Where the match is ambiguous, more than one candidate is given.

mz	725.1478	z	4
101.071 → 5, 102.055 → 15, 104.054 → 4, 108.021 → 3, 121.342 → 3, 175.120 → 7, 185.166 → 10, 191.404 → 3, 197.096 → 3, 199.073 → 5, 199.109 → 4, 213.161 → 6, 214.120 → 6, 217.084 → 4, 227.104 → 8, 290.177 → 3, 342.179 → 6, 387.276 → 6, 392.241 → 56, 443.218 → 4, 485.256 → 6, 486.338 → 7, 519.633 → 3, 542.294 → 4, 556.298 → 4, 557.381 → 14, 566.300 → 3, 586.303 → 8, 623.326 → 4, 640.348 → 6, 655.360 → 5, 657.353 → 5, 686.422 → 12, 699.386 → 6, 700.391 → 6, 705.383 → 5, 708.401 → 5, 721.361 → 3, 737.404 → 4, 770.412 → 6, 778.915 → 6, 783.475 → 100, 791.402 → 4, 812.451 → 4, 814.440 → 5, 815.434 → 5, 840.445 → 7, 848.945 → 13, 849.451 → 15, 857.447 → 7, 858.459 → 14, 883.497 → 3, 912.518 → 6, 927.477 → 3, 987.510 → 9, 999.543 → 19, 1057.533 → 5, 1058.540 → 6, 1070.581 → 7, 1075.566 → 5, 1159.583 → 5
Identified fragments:
m/z 175.120: y1 +R
m/z 387.276: y3 +VL
m/z 486.338: y4 +V
m/z 557.381: y5 +A
m/z 686.422: y6 +E
m/z 783.475: y7 +P
m/z 392.241: y7²⁺
m/z 912.518: y8 +E
m/z 999.543: y9 +S
m/z 1070.581: y10 +A
m/z 214.120: b2 +VN
m/z 342.179: b3 +Q
m/z 640.348: b6 +LNA
m/z 840.445: b8 +LS
m/z 705.383: b13²⁺
m/z 778.915: b14²⁺ +F
m/z 814.440: b15²⁺ +A
m/z 197.096: b2-NH3
m/z 623.326: b6-NH3
m/z 770.412: b14-NH3²⁺
m/z 848.945: b16-H2O²⁺
m/z 849.451: b16-NH3²⁺
m/z 185.166: int. VL-CO
m/z 199.073: int. SE-H2O
m/z 199.109: int. EP-CO
m/z 213.161: int. VL
m/z 217.084: int. SE
m/z 227.104: int. EP
m/z 101.071: Q immonium
m/z 102.055: E immonium
Likeliest peptide: VNQLNALSEAVRNFASLASEPEAVVLR
Certainty: 99%
Mods: none
Formula: C126H209N37O41
Calculated mass: 2896.5407 Da
Precursor mass error: +7.4 ppm
Matched intensity: 71%
Protein match: DUF3786 domain-containing protein (SAMN02745219_00942, A0A1M6DKE7)
Position in protein: 2-28
Order not shown by the fragments: V1-N2, L4-A6, L7-S8, E9-N13, S16-L17, V25-L26

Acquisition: Sample from Desulfofundulus sp. TPOSR. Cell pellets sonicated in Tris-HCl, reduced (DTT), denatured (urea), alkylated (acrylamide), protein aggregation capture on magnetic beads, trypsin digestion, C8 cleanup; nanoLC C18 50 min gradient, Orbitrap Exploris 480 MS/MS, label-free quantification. Recorded for this sample: strain: TPOSR (DSM 110707); genome: GCF_011393055.1; material: cells; treatment: lactate (20 mM) as electron donor; time: mid-exponential phase. The digest was prepared with trypsin. Instrument: Orbitrap Exploris 480, HCD.